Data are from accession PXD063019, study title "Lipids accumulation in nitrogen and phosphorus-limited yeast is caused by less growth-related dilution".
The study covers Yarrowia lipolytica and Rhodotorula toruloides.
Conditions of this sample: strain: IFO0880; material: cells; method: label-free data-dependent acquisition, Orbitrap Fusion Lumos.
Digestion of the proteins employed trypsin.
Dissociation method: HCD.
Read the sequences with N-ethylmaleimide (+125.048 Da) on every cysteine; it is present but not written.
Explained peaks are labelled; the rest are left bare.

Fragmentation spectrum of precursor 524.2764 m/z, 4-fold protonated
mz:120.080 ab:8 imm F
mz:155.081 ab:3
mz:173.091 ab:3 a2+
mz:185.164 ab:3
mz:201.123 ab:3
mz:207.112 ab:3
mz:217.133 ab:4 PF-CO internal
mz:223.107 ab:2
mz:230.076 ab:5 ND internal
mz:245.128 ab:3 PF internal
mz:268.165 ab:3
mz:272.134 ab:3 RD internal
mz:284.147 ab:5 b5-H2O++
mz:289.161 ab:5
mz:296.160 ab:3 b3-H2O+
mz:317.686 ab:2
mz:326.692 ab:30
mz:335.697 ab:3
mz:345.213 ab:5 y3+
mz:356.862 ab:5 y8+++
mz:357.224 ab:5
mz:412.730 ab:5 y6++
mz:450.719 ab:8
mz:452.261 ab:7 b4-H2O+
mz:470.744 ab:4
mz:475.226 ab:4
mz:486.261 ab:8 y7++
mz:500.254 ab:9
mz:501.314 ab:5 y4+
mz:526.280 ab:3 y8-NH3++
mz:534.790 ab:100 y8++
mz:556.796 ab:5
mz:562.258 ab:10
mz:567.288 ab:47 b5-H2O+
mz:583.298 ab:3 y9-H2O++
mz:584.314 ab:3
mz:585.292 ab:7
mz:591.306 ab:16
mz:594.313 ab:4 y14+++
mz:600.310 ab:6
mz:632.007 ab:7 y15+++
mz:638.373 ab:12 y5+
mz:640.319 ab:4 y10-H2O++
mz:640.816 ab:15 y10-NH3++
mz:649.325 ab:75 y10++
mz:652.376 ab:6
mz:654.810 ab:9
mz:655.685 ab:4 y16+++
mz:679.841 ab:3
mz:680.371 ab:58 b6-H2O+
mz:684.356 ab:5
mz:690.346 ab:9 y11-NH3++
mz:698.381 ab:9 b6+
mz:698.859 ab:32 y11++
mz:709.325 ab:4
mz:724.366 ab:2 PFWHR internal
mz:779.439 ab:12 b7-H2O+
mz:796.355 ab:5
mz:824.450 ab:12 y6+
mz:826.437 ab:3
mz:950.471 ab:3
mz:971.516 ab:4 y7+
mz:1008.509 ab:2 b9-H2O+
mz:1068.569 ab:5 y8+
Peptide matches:
1) EAIRDIVNDPFWHRPTK | 0.99
Chemical formula: C95H144N28O26; Calculated mass: 2093.0807 Da; Order taken from the database: R4-I6, N8-D9, P15-K17